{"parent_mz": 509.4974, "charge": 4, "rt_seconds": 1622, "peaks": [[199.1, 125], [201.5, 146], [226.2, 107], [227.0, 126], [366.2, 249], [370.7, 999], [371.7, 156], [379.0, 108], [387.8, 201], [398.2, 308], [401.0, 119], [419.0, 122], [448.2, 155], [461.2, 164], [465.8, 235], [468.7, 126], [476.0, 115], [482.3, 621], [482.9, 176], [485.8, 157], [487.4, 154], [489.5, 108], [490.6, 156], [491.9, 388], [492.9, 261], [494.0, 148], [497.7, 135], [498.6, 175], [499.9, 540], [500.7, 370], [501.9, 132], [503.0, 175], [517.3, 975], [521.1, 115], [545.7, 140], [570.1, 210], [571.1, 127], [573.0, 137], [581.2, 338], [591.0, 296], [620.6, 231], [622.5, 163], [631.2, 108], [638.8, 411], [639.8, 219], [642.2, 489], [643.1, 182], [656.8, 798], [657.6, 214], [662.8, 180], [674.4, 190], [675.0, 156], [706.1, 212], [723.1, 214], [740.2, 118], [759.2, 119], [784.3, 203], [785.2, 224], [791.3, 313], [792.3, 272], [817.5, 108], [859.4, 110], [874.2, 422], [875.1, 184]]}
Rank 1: REDCSPADKPYIEEARR
Match confidence: 0.99
PTMs: none
Precursor error: +0.8 ppm
Share of listed intensity explained: 23%
Bonds covered: 6 of 16
Order taken from the database: R1-S5, P10-E14, A15-R17
Peak identities: y8 2+ at 517.3; y9 2+ at 581.2; y10 2+ at 638.8; y11 2+ at 674.4; y12 2+ at 723.1; y12 3+ at 482.3; b7 at 759.2; b8 at 874.2; b14 2+ at 817.5; b8 iso1 at 875.1

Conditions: Digest: trypsin. MS2 fragmentation method: CID. MS2 resolution: low (0.5 m/z tolerance).